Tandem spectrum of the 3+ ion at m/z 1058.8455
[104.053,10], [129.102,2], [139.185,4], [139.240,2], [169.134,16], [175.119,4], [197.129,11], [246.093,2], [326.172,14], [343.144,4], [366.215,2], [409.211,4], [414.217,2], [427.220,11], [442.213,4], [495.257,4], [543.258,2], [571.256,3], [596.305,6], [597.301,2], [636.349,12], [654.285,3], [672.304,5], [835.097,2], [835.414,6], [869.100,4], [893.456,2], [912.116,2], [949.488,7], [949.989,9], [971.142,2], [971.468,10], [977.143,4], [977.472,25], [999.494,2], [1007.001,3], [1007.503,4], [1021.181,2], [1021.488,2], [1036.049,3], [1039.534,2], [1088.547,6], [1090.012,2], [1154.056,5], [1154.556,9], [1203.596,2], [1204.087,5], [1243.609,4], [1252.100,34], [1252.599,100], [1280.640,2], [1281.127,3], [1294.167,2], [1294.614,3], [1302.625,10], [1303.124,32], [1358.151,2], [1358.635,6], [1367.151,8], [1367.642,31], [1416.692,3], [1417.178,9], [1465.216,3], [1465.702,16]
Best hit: GGMPVETPVMYDLQNNAIREHADKFGER [90%]
PTMs: none
Theoretical neutral mass: 3173.5023 Da
Protein match: Threonine--tRNA ligase (thrS, Q6M057)
Residues: 246-273
Organism: Methanococcus maripaludis
Measured neutral mass: 3173.515 Da
Order not fixed by the main ion series: G1-M3, L13-D23, K24-E27
Matched peaks:
104.05,immonium M
175.12,y1
246.09,b3
326.17,int PVE
343.14,b4
414.22,a5
427.22,int PVET
442.21,b5
543.26,a6
571.26,b6
636.35,y5
654.29,b7-18
672.30,b7
949.49,y16^2
949.99,y16^2+i
977.14,y25^3
1007.00,y17^2
1007.50,y17^2+i
1088.55,y18^2
1154.06,y19^2
1154.56,y19^2+i
1203.60,y20^2
1204.09,y20^2+i
1243.61,y21-17^2
1252.10,y21^2
1302.63,y22^2
1358.15,y23-18^2
1358.64,y23-17^2
1367.15,y23^2
1416.69,y24^2
1465.22,y25^2

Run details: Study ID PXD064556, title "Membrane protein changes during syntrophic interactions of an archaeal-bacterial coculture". The study covers Nitratidesulfovibrio vulgaris str. Hildenborough and Methanococcus maripaludis S2. Sample details: treatment: monoculture; material: whole cells; medium: CCMA medium, anaerobic, 37 °C; time: stationary phase. The protein sample was treated with trypsin for digestion. Spectra from Orbitrap Exploris 480, fragmentation method HCD.